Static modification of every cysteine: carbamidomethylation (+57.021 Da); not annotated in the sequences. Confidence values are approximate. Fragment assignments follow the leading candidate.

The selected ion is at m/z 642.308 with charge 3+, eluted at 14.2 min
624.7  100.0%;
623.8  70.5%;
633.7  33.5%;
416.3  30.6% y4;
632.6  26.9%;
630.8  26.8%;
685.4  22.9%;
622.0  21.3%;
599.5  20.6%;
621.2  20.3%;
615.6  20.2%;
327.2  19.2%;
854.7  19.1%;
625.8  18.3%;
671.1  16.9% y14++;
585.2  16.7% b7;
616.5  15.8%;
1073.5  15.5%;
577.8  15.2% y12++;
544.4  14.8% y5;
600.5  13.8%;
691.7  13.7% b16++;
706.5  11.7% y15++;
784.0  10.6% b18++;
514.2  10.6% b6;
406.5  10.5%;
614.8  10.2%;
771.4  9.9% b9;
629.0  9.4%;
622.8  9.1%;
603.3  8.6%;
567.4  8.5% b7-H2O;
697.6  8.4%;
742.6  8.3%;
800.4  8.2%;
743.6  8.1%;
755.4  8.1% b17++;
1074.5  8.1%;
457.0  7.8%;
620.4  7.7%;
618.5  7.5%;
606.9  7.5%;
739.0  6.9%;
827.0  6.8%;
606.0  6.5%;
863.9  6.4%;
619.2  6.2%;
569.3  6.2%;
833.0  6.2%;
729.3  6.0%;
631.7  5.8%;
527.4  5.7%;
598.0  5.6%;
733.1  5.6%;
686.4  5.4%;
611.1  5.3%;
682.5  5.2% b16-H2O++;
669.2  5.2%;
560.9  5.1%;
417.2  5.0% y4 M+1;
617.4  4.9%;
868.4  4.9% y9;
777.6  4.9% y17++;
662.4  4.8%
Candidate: AQATAAAGEGDNGPGLQGPSR [high]
Theoretical neutral mass: 1923.9035 Da; Matched intensity: 21%; Precursor neutral mass: 1923.902 Da; Cleavage: one end was not made by the enzyme; Stretches of unproven order: A1-T4, G8-E9, G10-N12, G13-L16, P19-R21

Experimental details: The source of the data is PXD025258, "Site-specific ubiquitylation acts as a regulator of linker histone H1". Recorded for this sample: method: intact protein mass, micrOTOF II ESI-TOF. Protease: trypsin. Ion dissociation was performed by CID. The fragment scans are low resolution (about ±0.5 m/z).